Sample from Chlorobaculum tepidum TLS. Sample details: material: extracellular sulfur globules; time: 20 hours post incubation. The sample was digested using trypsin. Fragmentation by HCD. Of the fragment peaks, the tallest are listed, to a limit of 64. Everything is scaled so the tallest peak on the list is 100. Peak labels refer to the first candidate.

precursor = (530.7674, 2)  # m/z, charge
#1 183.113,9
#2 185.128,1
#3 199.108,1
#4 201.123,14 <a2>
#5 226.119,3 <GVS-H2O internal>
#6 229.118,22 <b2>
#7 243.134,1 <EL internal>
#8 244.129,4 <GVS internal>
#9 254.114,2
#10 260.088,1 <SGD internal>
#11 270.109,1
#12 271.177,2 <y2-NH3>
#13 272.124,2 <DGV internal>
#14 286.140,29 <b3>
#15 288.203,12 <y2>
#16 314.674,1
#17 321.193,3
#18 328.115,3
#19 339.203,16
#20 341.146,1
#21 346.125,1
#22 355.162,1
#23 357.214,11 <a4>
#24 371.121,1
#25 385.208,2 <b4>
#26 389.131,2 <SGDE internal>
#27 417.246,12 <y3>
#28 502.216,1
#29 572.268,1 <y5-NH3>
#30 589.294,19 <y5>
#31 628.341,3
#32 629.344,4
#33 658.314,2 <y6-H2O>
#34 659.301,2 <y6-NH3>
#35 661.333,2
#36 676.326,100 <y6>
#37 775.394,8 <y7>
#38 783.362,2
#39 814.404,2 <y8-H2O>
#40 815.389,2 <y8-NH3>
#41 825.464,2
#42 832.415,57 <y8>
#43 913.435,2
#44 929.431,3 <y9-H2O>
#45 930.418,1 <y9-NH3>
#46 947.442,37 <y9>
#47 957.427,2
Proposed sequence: LDGVSGDELR
Chance of being right: 99%
Chemical formula: C43H73N13O18
Error: +0.6 ppm
Explained intensity: 86%
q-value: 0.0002
From protein: Alanine--tRNA ligase (alaS, Q8KG04)
Residues: 785-794